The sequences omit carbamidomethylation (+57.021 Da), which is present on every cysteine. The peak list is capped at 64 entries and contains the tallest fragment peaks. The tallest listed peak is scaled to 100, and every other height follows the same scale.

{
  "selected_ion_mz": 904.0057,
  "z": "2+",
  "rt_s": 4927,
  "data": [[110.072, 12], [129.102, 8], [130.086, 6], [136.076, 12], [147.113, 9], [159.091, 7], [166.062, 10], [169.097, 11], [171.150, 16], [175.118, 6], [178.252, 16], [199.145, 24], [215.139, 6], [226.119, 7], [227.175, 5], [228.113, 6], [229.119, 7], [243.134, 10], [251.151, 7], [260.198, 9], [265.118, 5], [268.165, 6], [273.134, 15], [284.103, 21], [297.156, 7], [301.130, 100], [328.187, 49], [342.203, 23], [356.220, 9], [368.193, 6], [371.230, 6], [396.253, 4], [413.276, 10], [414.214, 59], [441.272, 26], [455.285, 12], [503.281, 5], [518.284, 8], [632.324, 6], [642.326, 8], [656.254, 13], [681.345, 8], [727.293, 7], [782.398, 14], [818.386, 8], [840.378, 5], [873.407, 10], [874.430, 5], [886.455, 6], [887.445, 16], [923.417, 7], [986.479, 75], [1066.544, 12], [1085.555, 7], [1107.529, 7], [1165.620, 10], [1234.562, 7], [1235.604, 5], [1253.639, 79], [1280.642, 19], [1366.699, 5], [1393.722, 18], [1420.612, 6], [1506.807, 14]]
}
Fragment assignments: 147.113 is y1 +K; 260.198 is y2 +L; 503.281 is y5 +GDA; 632.324 is y6 +E; 818.386 is y8 +GE; 986.479 is y10 +PA; 1085.555 is y11 +V; 1253.639 is y13 +PA; 199.145 is b2 +VV; 328.187 is b3 +E; 441.272 is b4 +L; 129.102 is y1-H2O; 130.086 is y1-NH3; 171.150 is a2; 413.276 is a4; 226.119 is int PAG; 268.165 is int PAV; 342.203 is int VEL; 356.220 is int ELL; 455.285 is int VELL
Sequence: VVELLPAVPAGEEGDALK, probability 0.90
PTMs: none
Precursor error: +10.7 ppm
Bond coverage: 11 of 17
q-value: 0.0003

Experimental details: Sampled organism(s): Moorella thermoacetica ATCC 39073. The sample: strain: ATCC 39073. The protease used was trypsin. Note that the data were acquired on Orbitrap Fusion Lumos with HCD fragmentation.